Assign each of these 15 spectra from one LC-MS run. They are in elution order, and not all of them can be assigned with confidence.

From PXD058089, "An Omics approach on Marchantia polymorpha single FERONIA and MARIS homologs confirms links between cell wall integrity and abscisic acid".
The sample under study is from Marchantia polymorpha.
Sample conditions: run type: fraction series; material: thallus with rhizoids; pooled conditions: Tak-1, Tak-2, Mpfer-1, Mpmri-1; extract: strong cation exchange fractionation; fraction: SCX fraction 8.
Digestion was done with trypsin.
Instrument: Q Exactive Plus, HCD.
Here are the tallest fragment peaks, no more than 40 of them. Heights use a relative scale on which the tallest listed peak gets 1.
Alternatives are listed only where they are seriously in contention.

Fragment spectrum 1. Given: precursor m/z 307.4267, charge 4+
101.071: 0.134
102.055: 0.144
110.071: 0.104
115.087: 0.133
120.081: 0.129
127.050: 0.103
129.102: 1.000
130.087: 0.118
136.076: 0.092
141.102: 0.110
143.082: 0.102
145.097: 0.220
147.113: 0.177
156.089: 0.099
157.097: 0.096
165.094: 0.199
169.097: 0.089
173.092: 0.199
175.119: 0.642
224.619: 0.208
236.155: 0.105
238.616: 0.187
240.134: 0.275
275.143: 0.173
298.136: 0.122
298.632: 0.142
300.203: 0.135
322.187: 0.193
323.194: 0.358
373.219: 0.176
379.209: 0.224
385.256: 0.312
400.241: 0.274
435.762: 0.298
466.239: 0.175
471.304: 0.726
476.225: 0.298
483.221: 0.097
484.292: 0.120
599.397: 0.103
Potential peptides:
  TASPAAEKPAKR, almost certain, 99%
Calculated mass: 1225.6779 Da
Error: -0.2 ppm
Bond coverage: 7 of 11
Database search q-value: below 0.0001
Protein's organism: Marchantia polymorpha
Precursor neutral mass: 1225.678 Da
Order not shown by the fragments: T1-A2, A6-E7, P9-K11
Annotation:
ion	m/z
y1 +R	175.119
y4 +PAK	471.304
y4^2	236.155
y5 +K	599.397
y5^2	300.203
y7^2 +AE	400.241
y8^2 +A	435.762
y9^2 +P	484.292
y9^3	323.194
b2 +TA	173.092
a2	145.097
PAA internal	240.134
imm E	102.055

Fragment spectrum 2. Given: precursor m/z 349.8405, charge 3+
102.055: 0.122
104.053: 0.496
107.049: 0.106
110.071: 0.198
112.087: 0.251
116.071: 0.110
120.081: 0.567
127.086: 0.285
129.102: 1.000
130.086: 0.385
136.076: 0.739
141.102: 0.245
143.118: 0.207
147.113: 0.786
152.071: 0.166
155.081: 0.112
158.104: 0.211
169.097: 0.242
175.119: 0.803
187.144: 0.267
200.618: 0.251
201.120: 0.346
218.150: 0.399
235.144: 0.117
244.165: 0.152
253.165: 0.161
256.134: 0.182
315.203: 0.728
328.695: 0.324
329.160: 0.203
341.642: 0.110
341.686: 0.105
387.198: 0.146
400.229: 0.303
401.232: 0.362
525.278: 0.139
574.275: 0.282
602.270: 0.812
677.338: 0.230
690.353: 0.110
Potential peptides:
  IRDC(cam)GMPAK, almost certain, 99%
Calculated mass: 1046.5001 Da
Error: -0.4 ppm
Bond coverage: 4 of 8
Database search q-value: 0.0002
Precursor neutral mass: 1046.500 Da
Order not shown by the fragments: I1-G5
Annotation:
ion	m/z
y1 +K	147.113
y2 +A	218.150
y3 +P	315.203
y3^2	158.104
b5	602.270
y1-18	129.102
y1-17	130.086
y2-17	201.120
b2-17	253.165
b2-17^2	127.086
a5	574.275
imm M	104.053
imm R-17	112.087

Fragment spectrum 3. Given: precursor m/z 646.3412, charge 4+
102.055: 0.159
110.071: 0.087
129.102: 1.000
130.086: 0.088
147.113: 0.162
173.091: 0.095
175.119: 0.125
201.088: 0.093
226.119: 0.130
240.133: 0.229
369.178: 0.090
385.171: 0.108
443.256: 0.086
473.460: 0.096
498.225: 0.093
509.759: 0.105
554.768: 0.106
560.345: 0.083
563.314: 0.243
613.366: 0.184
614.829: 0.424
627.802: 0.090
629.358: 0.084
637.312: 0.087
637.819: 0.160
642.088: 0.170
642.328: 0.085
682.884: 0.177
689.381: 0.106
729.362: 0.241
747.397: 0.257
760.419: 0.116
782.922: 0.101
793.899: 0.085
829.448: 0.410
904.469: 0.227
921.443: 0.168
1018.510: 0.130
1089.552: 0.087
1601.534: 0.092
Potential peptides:
  KATAAAVKPSAEPAAEANGSAEGKVEK, almost certain, 99%
Calculated mass: 2581.3348 Da
Error: +0.4 ppm
Bond coverage: 12 of 26
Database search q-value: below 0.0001
Protein's organism: Marchantia polymorpha
Precursor neutral mass: 2581.336 Da
Order not shown by the fragments: K1-A5, A6-V7, P9-E12, P13-A15, G19-S20, G23-E26
Annotation:
ion	m/z
y1 +K	147.113
y5	560.345
y6 +E	689.381
y7 +A	760.419
y9 +GS	904.469
y10 +N	1018.510
y10^2	509.759
y11 +A	1089.552
y15^2	729.362
y19^2	921.443
b5	443.256
b7 +AV	613.366
b12^2	563.314
b15^2 +PAA	682.884
b16^2 +E	747.397
b17^2 +A	782.922
y1-18	129.102
y1-17	130.086
y8-18	829.448
precursor-17^4	642.088
AT internal	173.091
AE internal	201.088
PAA internal	240.133
AEPA internal	369.178
PSAE internal	385.171
imm E	102.055

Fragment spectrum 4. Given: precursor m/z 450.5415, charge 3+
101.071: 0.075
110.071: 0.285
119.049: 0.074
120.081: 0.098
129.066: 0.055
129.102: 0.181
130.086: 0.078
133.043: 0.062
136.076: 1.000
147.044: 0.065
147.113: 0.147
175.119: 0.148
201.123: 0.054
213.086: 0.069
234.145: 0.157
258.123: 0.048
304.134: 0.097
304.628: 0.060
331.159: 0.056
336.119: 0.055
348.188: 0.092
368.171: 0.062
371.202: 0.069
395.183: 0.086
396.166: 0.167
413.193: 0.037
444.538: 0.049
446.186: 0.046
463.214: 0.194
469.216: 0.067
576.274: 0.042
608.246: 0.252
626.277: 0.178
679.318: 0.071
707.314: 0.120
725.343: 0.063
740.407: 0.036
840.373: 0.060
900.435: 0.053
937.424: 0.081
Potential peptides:
  QFHPDVYDNSK, almost certain, 99%
Calculated mass: 1348.6048 Da
Error: -1.6 ppm
Bond coverage: 8 of 10
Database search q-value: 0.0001
Precursor neutral mass: 1348.603 Da
Order not shown by the fragments: Q1-H3
Annotation:
ion	m/z
y1 +K	147.113
y2 +S	234.145
y3 +N	348.188
y4 +D	463.214
y5 +Y	626.277
y6 +V	725.343
y7 +D	840.373
y8 +P	937.424
y8^2	469.216
b3 +QFH	413.193
y1-18	129.102
y1-17	130.086
y3-17	331.159
y4-17	446.186
b2-18	258.123
b3-18	395.183
b3-17	396.166
b5-17	608.246
b5-18^2	304.134
b5-17^2	304.628
b6-17	707.314
a1	101.071
precursor-18^3	444.538
PD internal	213.086
imm H	110.071
imm F	120.081
imm Y	136.076

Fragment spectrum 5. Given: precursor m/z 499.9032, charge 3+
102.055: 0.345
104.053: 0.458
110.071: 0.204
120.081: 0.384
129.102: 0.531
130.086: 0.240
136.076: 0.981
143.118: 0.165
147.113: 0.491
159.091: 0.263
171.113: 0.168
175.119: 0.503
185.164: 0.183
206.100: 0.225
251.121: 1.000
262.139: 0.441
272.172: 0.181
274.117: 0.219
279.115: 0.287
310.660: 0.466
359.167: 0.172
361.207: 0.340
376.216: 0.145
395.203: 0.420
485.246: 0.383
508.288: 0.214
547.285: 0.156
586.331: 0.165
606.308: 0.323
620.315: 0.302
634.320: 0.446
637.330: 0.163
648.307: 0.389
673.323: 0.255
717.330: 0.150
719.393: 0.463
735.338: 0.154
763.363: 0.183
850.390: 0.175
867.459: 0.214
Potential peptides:
  SGRPSYSESWVDK, almost certain, 99%
Calculated mass: 1496.6896 Da
Error: -1.2 ppm
Bond coverage: 8 of 12
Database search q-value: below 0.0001
Protein's organism: Marchantia polymorpha
Precursor neutral mass: 1496.688 Da
Order not shown by the fragments: S1-S5
Annotation:
ion	m/z
y1 +K	147.113
y2 +D	262.139
y3 +V	361.207
y4 +W	547.285
y5 +S	634.320
y6 +E	763.363
y7 +S	850.390
b5	485.246
b6 +Y	648.307
b7 +S	735.338
y1-18	129.102
y1-17	130.086
b7-18	717.330
b7-18^2	359.167
a6	620.315
imm E	102.055
imm Y	136.076
imm W	159.091

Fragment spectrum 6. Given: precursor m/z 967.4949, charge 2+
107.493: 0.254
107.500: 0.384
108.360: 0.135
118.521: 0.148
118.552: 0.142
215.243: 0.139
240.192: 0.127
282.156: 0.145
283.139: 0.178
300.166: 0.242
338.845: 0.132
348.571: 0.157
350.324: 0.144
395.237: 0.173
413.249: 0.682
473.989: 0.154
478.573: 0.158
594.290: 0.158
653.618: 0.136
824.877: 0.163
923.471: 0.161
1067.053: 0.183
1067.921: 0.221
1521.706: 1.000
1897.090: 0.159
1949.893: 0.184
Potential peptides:
  NGKIPSTTVEQTQNNFR, about even, 60%
  something else, about even, 40%
Precursor neutral mass: 1932.975 Da
Annotation:
ion	m/z
y13	1521.706
b3 +NGK	300.166
b4 +I	413.249
b3-18	282.156
b3-17	283.139
b4-18	395.237

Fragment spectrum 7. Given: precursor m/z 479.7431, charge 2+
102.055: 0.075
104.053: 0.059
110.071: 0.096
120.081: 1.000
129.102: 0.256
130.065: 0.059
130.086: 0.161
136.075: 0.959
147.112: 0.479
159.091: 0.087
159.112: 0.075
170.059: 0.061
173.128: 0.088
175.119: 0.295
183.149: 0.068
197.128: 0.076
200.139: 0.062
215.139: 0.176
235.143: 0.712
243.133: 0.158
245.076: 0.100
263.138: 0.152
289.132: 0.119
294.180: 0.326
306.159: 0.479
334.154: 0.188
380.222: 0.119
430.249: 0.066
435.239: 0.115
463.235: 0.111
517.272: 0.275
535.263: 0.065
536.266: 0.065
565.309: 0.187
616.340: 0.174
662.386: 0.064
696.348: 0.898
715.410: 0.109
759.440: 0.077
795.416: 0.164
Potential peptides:
  YVMNYIR, highly likely, 95%
Calculated mass: 957.4742 Da
Error: -2.7 ppm
Bond coverage: 4 of 6
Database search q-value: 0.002
Precursor neutral mass: 957.472 Da
Order not shown by the fragments: N4-I6
Annotation:
ion	m/z
y1 +R	175.119
y4 +NYI	565.309
y5 +M	696.348
y6 +V	795.416
b2 +YV	263.138
a2	235.143
imm M	104.053
imm Y	136.075

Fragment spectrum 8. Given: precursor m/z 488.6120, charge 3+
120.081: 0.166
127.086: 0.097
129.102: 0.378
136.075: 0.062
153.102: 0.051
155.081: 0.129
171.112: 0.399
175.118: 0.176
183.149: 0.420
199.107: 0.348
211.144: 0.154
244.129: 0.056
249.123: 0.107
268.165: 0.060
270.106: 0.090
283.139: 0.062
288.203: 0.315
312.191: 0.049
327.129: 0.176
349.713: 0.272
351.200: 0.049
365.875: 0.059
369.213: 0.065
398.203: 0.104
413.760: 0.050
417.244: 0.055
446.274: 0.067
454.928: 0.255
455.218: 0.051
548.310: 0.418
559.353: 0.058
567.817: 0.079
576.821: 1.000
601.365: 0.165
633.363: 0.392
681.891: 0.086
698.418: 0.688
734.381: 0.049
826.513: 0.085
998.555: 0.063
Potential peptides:
  TPIGPGDKPLAEIR, almost certain, 99%
Calculated mass: 1462.8144 Da
Error: -0.1 ppm
Bond coverage: 11 of 13
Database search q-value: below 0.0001
Precursor neutral mass: 1462.814 Da
Order not shown by the fragments: G6-D7, L10-A11
Annotation:
ion	m/z
y1 +R	175.118
y2 +I	288.203
y3 +E	417.244
y5 +LA	601.365
y6 +P	698.418
y6^2	349.713
y7 +K	826.513
y7^2	413.760
y9 +GD	998.555
y10^2 +P	548.310
y11^2 +G	576.821
y12^2 +I	633.363
y13^2 +P	681.891
y13^3	454.928
b2 +TP	199.107
b3 +I	312.191
b4 +G	369.213
y11-18^2	567.817
b4-18	351.200
a2	171.112
GP-28 internal	127.086
GP internal	155.081
PI-28 internal	183.149
PI internal	211.144
DK internal	244.129
PIG internal	268.165
PGD internal	270.106
GPGD internal	327.129
PGDK internal	398.203

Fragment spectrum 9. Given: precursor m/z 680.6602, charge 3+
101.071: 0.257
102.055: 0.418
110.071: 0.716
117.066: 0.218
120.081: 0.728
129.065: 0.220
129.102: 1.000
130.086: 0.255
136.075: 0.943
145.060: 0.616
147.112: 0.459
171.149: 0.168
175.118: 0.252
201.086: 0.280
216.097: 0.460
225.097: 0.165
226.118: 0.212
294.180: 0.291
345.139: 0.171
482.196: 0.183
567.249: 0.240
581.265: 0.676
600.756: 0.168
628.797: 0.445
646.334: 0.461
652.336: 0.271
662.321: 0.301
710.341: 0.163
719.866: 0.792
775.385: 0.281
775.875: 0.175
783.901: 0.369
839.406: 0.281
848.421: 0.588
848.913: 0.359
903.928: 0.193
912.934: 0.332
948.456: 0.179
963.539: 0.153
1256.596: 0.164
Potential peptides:
  SGAEEQFSEATNREPLFK, highly likely, 90%
Calculated mass: 2038.9596 Da
Error: -0.4 ppm
Bond coverage: 8 of 17
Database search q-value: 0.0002
Precursor neutral mass: 2038.959 Da
Order not shown by the fragments: S1-G2, S8-L16
Annotation:
ion	m/z
y1 +K	147.112
y2 +F	294.180
y11^2	646.334
y12^2 +F	719.866
y13^2 +Q	783.901
y14^2 +E	848.421
y15^2 +E	912.934
y16^2 +A	948.456
b2 +SG	145.060
b3 +A	216.097
b4 +E	345.139
y1-18	129.102
y1-17	130.086
y13-17^2	775.385
y14-18^2	839.406
y15-18^2	903.928
a2	117.066
GA internal	129.065
AE internal	201.086
imm Q	101.071
imm E	102.055
imm F	120.081

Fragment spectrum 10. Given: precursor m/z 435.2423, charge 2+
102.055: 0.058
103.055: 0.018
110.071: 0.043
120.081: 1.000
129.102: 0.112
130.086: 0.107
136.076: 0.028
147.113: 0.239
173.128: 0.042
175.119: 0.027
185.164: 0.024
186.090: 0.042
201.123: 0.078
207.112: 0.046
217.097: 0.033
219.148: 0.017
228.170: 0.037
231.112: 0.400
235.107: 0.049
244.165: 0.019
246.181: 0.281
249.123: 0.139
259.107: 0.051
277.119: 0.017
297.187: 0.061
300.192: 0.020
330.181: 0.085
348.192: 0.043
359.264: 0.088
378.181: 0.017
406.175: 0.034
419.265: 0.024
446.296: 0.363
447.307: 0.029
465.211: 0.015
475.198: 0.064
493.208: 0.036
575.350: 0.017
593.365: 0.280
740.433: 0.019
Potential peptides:
  EFFSIVK, almost certain, 99%
Calculated mass: 868.4695 Da
Error: +0.7 ppm
Bond coverage: 6 of 6
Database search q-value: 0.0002
Protein's organism: Marchantia polymorpha
Precursor neutral mass: 868.470 Da
Order not shown by the fragments: none
Annotation:
ion	m/z
y1 +K	147.113
y2 +V	246.181
y3 +I	359.264
y4 +S	446.296
y5 +F	593.365
y5^2	297.187
y6 +F	740.433
b2 +EF	277.119
y1-18	129.102
y1-17	130.086
y2-18	228.170
y5-18	575.350
b2-18	259.107
b3-18	406.175
b4-18	493.208
a1	102.055
a2	249.123
SI-28 internal	173.128
SI internal	201.123
FS-28 internal	207.112
FS-18 internal	217.097
FS internal	235.107
SIV internal	300.192
FSI-18 internal	330.181
FSI internal	348.192
imm F	120.081

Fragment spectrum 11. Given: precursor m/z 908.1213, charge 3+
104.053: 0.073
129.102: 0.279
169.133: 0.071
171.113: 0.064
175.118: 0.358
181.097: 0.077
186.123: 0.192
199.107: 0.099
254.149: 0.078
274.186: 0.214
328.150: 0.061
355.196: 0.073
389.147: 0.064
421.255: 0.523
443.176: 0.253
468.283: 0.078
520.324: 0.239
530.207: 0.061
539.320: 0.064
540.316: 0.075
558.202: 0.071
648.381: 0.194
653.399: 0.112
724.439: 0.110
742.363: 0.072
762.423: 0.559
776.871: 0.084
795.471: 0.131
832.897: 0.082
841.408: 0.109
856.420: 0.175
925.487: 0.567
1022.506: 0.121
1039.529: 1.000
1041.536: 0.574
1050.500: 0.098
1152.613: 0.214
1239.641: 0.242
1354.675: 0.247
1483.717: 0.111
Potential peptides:
  GKPVGTIAAMDPTEDSLNYNQVFVR, almost certain, 99%
Calculated mass: 2721.3432 Da
Error: -0.4 ppm
Bond coverage: 18 of 24
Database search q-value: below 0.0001
Protein's organism: Marchantia polymorpha
Precursor neutral mass: 2721.342 Da
Order not shown by the fragments: G1-K2, P3-T6, M10-D11, P12-T13
Annotation:
ion	m/z
y1 +R	175.118
y2 +V	274.186
y3 +F	421.255
y4 +V	520.324
y5 +Q	648.381
y6 +N	762.423
y7 +Y	925.487
y8 +N	1039.529
y9 +L	1152.613
y11 +DS	1354.675
y14^2 +PTE	841.408
b2 +GK	186.123
b6	540.316
b7 +I	653.399
b8 +A	724.439
b9 +A	795.471
b11 +MD	1041.536
b13 +PT	1239.641
b15 +ED	1483.717
b15^2	742.363
y8-17	1022.506
y14-17^2	832.897
b16-18^2	776.871
PT-28 internal	171.113
PT-18 internal	181.097
PT internal	199.107
PVG internal	254.149
PTE internal	328.150
PVGT internal	355.196
AAMD internal	389.147
DPTE internal	443.176
PVGTI internal	468.283
PTEDS internal	530.207
PVGTIA internal	539.320
imm M	104.053

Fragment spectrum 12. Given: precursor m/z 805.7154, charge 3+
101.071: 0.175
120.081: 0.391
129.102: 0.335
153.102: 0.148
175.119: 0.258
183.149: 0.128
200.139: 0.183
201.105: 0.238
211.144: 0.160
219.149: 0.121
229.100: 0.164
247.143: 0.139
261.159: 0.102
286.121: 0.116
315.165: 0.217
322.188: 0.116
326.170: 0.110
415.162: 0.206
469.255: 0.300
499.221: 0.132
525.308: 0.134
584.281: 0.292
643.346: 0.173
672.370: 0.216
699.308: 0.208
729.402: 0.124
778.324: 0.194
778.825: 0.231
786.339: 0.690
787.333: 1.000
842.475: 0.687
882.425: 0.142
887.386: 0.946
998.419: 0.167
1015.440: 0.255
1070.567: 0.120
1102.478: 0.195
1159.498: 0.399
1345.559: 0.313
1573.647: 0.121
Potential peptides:
  AKDPLFGLPMGEGSQTSDDFFR, almost certain, 99%
Calculated mass: 2414.1213 Da
Error: +1.3 ppm
Bond coverage: 15 of 21
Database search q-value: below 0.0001
Protein's organism: Marchantia polymorpha
Precursor neutral mass: 2414.124 Da
Order not shown by the fragments: A1-K2, P4-F6, G7-L8, P9-M10, G11-E12
Annotation:
ion	m/z
y1 +R	175.119
y2 +F	322.188
y3 +F	469.255
y4 +D	584.281
y5 +D	699.308
y6 +S	786.339
y7 +T	887.386
y8 +Q	1015.440
y9 +S	1102.478
y10 +G	1159.498
y12 +GE	1345.559
y14 +PM	1573.647
y14^2	787.333
b2 +AK	200.139
b3 +D	315.165
b6 +PLF	672.370
b8 +GL	842.475
b10 +PM	1070.567
y8-17	998.419
y8-18^2	499.221
y14-18^2	778.324
y14-17^2	778.825
PL-28 internal	183.149
PM-28 internal	201.105
PL internal	211.144
PM internal	229.100
LF internal	261.159
PMG internal	286.121
DPL internal	326.170
PMGE internal	415.162
imm Q	101.071
imm F	120.081

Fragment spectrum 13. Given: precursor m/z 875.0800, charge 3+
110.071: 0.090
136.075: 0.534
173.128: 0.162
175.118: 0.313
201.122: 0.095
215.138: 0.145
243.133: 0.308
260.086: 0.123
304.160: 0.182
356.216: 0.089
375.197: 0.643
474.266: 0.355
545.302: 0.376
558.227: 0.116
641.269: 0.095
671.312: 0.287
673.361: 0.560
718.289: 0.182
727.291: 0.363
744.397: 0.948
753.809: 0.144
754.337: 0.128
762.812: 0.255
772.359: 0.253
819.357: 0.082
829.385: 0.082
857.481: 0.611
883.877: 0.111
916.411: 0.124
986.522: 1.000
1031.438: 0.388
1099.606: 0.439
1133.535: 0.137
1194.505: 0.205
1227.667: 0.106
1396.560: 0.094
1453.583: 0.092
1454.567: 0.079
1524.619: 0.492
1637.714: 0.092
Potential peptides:
  HGFTDLTGSDYSDGAIELAQAVAER, almost certain, 99%
Calculated mass: 2622.2198 Da
Error: -0.6 ppm
Bond coverage: 20 of 24
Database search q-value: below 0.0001
Precursor neutral mass: 2622.218 Da
Order not shown by the fragments: H1-D5
Annotation:
ion	m/z
y1 +R	175.118
y2 +E	304.160
y3 +A	375.197
y4 +V	474.266
y5 +A	545.302
y6 +Q	673.361
y7 +A	744.397
y8 +L	857.481
y9 +E	986.522
y10 +I	1099.606
y12 +GA	1227.667
b5	558.227
b6 +L	671.312
b7 +T	772.359
b8 +G	829.385
b9 +S	916.411
b10 +D	1031.438
b11 +Y	1194.505
b12^2 +S	641.269
b13 +D	1396.560
b14 +G	1453.583
b14^2	727.291
b15 +A	1524.619
b15^2	762.812
b16 +I	1637.714
b16^2	819.357
b17^2 +E	883.877
b14-18^2	718.289
b15-18^2	753.809
LT internal	215.138
IE internal	243.133
GSD internal	260.086
IEL internal	356.216
imm H	110.071
imm Y	136.075

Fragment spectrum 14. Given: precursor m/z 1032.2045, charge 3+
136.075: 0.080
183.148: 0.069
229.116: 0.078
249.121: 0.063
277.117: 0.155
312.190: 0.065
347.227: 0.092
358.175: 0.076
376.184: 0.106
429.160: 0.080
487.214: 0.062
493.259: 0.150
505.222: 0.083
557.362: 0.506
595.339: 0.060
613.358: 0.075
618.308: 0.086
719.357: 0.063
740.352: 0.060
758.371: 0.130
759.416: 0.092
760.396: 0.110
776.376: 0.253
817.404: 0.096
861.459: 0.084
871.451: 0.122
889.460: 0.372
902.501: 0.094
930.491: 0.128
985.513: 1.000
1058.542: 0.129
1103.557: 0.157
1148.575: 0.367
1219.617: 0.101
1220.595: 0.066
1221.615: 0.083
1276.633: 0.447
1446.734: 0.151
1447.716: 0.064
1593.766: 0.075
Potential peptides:
  EFVELTGIPITSTLM(ox)GLGAYPESDPLSLK, almost certain, 99%
Calculated mass: 3093.5832 Da
Error: +2.7 ppm
Bond coverage: 16 of 28
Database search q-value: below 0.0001
Precursor neutral mass: 3093.592 Da
Order not shown by the fragments: E1-F2, P9-L14, G16-L17, P21-E22, S23-D24, P25-L26, S27-K29
Annotation:
ion	m/z
y3 +SLK	347.227
y5 +PL	557.362
y7 +SD	759.416
y9 +PE	985.513
y9^2	493.259
y10 +Y	1148.575
y11 +A	1219.617
y12 +G	1276.633
y14 +GL	1446.734
y15 +M(ox)	1593.766
y21^2	1103.557
b2 +EF	277.117
b3 +V	376.184
b4 +E	505.222
b5 +L	618.308
b6 +T	719.357
b7 +G	776.376
b8 +I	889.460
b3-18	358.175
b4-18	487.214
b7-18	758.371
b8-18	871.451
a2	249.121
a8	861.459
VE internal	229.116
PIT internal	312.190
PESD internal	429.160
imm Y	136.075

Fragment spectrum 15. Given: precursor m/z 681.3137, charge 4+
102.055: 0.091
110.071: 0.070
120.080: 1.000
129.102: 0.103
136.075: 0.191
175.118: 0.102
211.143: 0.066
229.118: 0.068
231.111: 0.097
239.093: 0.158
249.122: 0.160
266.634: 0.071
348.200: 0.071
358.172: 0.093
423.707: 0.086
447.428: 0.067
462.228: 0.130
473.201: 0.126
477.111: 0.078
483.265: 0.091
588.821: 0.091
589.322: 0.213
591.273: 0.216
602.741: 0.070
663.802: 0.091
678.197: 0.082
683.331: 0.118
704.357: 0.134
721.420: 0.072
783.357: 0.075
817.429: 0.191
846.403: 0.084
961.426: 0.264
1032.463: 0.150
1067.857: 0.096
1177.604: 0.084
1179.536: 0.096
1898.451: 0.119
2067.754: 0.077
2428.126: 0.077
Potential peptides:
  EFVDLYAKDEDAFFADYAEAHQK, highly likely, 90%
Calculated mass: 2721.2235 Da
Error: +0.8 ppm
Bond coverage: 7 of 22
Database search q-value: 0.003
Precursor neutral mass: 2721.226 Da
Order not shown by the fragments: E1-A12, A18-E19, A20-K23
Annotation:
ion	m/z
y4	483.265
y6 +AE	683.331
y7 +Y	846.403
y7^2	423.707
y8 +D	961.426
y9 +A	1032.463
y10 +F	1179.536
y11^2 +F	663.802
y1-18	129.102
y21-18	2428.126
b3-18	358.172
b4-18	473.201
a1	102.055
a2	249.122
DL internal	229.118
imm H	110.071
imm F	120.080
imm Y	136.075